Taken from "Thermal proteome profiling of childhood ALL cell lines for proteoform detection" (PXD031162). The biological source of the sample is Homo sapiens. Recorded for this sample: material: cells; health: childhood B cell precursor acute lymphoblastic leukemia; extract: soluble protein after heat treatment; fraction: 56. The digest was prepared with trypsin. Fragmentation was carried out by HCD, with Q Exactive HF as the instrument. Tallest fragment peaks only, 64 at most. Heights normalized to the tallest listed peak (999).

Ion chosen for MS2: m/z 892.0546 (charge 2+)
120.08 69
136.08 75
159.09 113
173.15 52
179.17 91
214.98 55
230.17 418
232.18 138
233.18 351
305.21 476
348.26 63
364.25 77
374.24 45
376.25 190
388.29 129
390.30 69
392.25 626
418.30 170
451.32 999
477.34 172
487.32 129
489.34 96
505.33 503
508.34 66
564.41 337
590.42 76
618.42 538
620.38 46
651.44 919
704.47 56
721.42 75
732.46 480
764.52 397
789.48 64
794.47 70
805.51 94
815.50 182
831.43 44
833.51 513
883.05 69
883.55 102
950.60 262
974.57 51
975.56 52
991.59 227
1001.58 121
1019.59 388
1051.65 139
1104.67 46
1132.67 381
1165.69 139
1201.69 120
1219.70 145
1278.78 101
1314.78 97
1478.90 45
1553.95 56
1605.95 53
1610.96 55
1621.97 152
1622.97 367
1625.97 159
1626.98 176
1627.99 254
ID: (tmtpro)-SILNTWISLK(tmtpro) - 99%
Modifications: a TMTpro tag on the N-terminus and a TMTpro tag on K10
Molecular formula: C71[13C]14H141N15[15N]4O21
Calculated mass: 1782.0901 Da
Protein's organism: Homo sapiens
Precursor neutral mass: 1782.095 Da
Peptide ends: one end was not made by the enzyme
Order taken from the database: none
Peak identities: {"imm. W": 159.09, "whole tag": 305.21, "a1": 364.25, "b1": 392.25, "y1": 451.32, "a2": 477.34, "b2-H2O": 487.32, "b2": 505.33, "y2": 564.41, "a3": 590.42, "b3": 618.42, "y3": 651.44, "a4": 704.47, "b4": 732.46, "y4": 764.52, "a5": 805.51, "b5-H2O": 815.50, "b5": 833.51, "precursor-H2O²⁺": 883.05, "precursor-NH3²⁺": 883.55, "y5": 950.60, "a6": 991.59, "b6-H2O": 1001.58, "b6": 1019.59, "y6": 1051.65, "a7": 1104.67, "b7": 1132.67, "y7": 1165.69, "b8-H2O": 1201.69, "b8": 1219.70, "y8": 1278.78, "b9-H2O": 1314.78}